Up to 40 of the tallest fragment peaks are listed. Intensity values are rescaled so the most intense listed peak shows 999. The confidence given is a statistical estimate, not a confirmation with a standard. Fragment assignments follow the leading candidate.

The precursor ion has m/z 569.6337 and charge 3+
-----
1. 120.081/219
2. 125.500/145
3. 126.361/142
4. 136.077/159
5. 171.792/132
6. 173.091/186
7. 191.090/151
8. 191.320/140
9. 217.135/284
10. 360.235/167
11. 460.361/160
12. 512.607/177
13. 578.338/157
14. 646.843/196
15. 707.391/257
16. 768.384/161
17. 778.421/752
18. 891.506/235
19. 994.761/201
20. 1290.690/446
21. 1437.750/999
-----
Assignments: 360.24 [y2 +K(+57.02)R], 578.34 [y4 +FA], 707.39 [y5 +E], 778.42 [y6 +A], 891.51 [y7 +L], 1290.69 [y11], 1437.75 [y12 +F], 173.09 [b2 +AT], 120.08 [imm(F)]
Proposed peptides:
- ATPFGNDLLAEFAK(+57.02)R (confidence 70%)

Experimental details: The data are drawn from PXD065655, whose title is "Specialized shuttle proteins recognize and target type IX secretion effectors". The analysed material came from Flavobacterium johnsoniae. Cleavage enzyme: trypsin. Instrument of acquisition: Q Exactive Plus. Charge deconvolution was applied to those fragments whose charge was readable.